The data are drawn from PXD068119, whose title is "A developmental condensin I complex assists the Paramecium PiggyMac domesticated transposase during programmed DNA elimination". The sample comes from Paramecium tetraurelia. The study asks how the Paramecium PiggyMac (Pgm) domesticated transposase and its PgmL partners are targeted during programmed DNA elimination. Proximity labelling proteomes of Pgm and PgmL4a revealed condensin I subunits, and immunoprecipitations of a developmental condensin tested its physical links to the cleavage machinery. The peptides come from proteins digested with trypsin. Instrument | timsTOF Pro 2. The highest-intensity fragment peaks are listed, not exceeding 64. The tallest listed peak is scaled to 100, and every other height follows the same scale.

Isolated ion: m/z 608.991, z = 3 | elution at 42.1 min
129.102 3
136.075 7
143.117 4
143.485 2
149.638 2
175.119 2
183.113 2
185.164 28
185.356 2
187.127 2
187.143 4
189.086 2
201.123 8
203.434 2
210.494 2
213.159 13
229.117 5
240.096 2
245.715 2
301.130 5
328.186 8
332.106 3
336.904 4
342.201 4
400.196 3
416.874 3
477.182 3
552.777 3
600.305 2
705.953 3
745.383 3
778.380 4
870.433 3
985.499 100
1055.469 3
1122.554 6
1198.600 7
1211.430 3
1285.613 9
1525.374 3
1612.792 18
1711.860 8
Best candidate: IVEVVYHPSNNE[Carbamidomethyl]LVR, probability 65%
Matched peaks:
129.102 3 ?
136.075 7 imm(Y)
143.117 4 ?
143.485 2 ?
149.638 2 ?
175.119 2 y1
183.113 2 ?
185.164 28 a2
185.356 2 ?
187.127 2 ?
187.143 4 ?
189.086 2 ?
201.123 8 int. VE-CO
203.434 2 ?
210.494 2 ?
213.159 13 b2
229.117 5 int. VE
240.096 2 ?
245.715 2 ?
301.130 5 ?
328.186 8 int. VEV
332.106 3 ?
336.904 4 ?
342.201 4 b3
400.196 3 int. VYH
416.874 3 ?
477.182 3 ?
552.777 3 y9-H2O++
600.305 2 ?
705.953 3 ?
745.383 3 ?
778.380 4 ?
870.433 3 y7-H2O
985.499 100 y8
1055.469 3 ?
1122.554 6 y9
1198.600 7 ?
1211.430 3 ?
1285.613 9 y10
1525.374 3 ?
1612.792 18 y13
1711.860 8 y14